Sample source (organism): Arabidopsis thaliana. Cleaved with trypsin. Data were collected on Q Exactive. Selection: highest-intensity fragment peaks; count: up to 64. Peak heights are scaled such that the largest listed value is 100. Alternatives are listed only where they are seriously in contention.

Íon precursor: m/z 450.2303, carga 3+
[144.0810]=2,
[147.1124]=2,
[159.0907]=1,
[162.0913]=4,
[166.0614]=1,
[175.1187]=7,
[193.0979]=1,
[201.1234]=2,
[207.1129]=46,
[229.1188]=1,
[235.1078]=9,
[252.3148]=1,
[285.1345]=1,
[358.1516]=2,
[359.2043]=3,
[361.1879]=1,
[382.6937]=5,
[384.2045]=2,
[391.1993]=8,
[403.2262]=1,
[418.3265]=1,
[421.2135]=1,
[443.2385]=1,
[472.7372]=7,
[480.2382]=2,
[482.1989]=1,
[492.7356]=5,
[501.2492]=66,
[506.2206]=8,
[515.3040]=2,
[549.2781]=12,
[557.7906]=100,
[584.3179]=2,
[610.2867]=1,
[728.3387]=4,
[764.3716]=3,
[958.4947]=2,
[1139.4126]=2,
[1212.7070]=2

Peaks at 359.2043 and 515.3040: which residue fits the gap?
They sit 156.0997 apart, and that matches arginine (R) (residue mass 156.1011).

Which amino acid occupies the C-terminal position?
That is arginine (R).

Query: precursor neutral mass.
Neutral mass = 3 × (m/z − 1.00728) = 1347.669 Da.

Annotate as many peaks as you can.
m/z 175.1187: y1 +R
m/z 359.2043: y3 +PS
m/z 515.3040: y4 +R
m/z 472.7372: y7++ +YHE
m/z 501.2492: y8++ +G
m/z 557.7906: y9++ +L
m/z 235.1078: b2 +SF
m/z 764.3716: y6-NH3
m/z 382.6937: y6-NH3++
m/z 492.7356: y8-NH3++
m/z 549.2781: y9-NH3++
m/z 207.1129: a2
m/z 358.1516: GYH internal

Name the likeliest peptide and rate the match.
SFLGYHERPSR
Conf.: very strong

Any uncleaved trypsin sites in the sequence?
None were missed.

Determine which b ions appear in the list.
b2.